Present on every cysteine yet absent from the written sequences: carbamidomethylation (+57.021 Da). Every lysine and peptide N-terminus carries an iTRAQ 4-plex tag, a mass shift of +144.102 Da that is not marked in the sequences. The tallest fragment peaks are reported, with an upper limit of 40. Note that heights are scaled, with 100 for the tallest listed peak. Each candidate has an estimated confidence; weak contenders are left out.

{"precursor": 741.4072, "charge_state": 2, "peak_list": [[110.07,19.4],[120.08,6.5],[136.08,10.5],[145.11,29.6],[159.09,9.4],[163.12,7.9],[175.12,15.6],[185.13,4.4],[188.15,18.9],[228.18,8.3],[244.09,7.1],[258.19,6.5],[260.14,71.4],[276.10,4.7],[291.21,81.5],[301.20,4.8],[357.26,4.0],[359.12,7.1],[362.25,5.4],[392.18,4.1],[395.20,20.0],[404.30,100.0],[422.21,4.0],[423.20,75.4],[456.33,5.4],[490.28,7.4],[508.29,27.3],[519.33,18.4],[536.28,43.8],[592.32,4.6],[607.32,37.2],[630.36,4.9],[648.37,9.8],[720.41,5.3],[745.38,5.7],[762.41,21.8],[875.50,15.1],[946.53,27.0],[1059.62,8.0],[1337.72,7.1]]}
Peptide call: DYIALNEDLK (70%); alternatively DYLALNEDLK (30%)
Precursor neutral mass: 1480.800 Da
Matched peaks (top candidate): 404.30 = y2; 291.21 = y1; 423.20 = b2; 260.14 = b1; 536.28 = b3; 607.32 = b4; 145.11 = tag ion; 508.29 = a3; 946.53 = y7; 762.41 = y5; 395.20 = a2; 519.33 = y3; 875.50 = y6; 136.08 = imm Y; 648.37 = y4; 1059.62 = y8; 359.12 = internal-NED; 244.09 = internal-NE; 745.38 = y5-NH3; 720.41 = b5; 630.36 = y4-H2O; 185.13 = internal-IA

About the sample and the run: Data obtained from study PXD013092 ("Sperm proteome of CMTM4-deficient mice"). Derived from Mus musculus. Conditions of this sample: material: sperm; itraq mix: Cmtm4 knockout and wild type. Digestion of the proteins employed trypsin. Instrument for these spectra: Q Exactive.